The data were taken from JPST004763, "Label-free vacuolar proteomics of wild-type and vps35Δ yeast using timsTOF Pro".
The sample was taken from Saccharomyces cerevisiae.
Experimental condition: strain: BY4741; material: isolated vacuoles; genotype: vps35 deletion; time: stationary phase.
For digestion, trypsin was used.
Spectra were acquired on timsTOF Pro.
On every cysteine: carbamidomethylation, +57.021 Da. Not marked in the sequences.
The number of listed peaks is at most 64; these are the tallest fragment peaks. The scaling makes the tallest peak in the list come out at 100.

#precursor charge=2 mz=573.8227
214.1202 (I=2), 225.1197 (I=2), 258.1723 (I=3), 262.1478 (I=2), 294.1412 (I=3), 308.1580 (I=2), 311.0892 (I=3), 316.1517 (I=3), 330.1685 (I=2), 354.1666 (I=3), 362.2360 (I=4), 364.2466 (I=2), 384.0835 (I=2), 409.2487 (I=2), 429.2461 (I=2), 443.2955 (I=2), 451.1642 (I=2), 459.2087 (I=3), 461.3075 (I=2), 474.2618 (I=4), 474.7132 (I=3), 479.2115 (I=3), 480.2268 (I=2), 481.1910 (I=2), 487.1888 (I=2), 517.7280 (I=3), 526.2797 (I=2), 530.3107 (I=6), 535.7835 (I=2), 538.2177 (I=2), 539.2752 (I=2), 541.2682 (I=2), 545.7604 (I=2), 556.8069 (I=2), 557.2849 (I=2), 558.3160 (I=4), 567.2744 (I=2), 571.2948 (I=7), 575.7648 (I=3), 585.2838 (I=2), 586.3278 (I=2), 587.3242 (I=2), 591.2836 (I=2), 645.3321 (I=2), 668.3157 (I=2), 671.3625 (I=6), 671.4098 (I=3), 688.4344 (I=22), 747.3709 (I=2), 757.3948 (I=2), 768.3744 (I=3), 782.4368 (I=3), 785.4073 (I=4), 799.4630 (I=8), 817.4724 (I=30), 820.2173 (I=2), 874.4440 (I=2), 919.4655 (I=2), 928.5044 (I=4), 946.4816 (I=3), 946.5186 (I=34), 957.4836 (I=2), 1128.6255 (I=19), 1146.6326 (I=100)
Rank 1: SLEELNVSKK
Reliability: 0.99
Modifications: none
Monoisotopic mass: 1145.6292 Da
Share of listed intensity explained: 65%
Bonds covered: 6 of 9
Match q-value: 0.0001
From protein: Chromatin structure-remodeling complex protein RSC8 (RSC8, P43609)
Location: 485-494
Taxon: Saccharomyces cerevisiae
Annotation: 330.1685 = b3, 362.2360 = y3, 409.2487 = y7++, 429.2461 = NVSK internal, 443.2955 = y4-H2O, 459.2087 = b4, 461.3075 = y4, 530.3107 = y9++, 558.3160 = y5-NH3, 668.3157 = b6-H2O, 671.4098 = y6-NH3, 688.4344 = y6, 768.3744 = b7-NH3, 785.4073 = b7, 799.4630 = y7-H2O, 817.4724 = y7, 928.5044 = y8-H2O, 946.5186 = y8, 1146.6326 = p